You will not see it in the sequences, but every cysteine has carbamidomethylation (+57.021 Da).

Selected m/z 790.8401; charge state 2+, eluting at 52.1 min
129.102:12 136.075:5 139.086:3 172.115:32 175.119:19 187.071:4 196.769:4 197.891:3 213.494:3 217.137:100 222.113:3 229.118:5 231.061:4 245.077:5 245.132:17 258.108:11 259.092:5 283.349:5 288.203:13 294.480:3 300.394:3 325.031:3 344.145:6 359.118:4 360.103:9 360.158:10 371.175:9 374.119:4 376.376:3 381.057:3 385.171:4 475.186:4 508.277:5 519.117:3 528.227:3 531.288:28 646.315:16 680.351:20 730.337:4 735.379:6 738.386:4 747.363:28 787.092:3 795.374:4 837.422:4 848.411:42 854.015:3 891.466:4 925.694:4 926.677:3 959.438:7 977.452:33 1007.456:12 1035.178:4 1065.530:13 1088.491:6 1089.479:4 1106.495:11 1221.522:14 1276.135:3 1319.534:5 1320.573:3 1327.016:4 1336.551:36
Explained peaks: [(175.119, "y1"), (217.137, "a2"), (229.118, "int. LD"), (231.061, "int. DD"), (245.077, "int. DE"), (245.132, "b2"), (259.092, "int. EE"), (288.203, "y2"), (344.145, "int. LDD"), (359.118, "int. DNE"), (360.103, "int. DDE"), (360.158, "b3"), (374.119, "int. DEE"), (475.186, "b4"), (531.288, "y4"), (646.315, "y5"), (730.337, "y6-NH3"), (747.363, "y6"), (848.411, "y7"), (959.438, "y8-H2O"), (977.452, "y8"), (1088.491, "y9-H2O"), (1106.495, "y9"), (1221.522, "y10"), (1336.551, "y11")]
Likeliest peptide: MLDDEETTDNELR [99%]
Modifications: none; Chemical formula: C62H101N17O29S; Calculated mass: 1579.6672 Da; Matched intensity: 65%; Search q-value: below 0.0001; Protein match: Programmed cell death 6-interacting protein (pdcd6ip, A0A8P4KID1); Residues: 461-473; Species: Dicentrarchus labrax; Measured neutral mass: 1579.666 Da

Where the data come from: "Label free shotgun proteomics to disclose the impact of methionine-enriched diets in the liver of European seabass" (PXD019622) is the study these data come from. Taxon: Dicentrarchus labrax. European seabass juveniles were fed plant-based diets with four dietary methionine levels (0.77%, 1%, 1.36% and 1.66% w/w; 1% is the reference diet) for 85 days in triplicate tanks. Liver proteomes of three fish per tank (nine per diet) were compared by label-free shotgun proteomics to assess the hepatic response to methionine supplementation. Conditions of this sample: material: liver; time: 85 days of feeding. Digested with trypsin. Spectrometer: Q Exactive.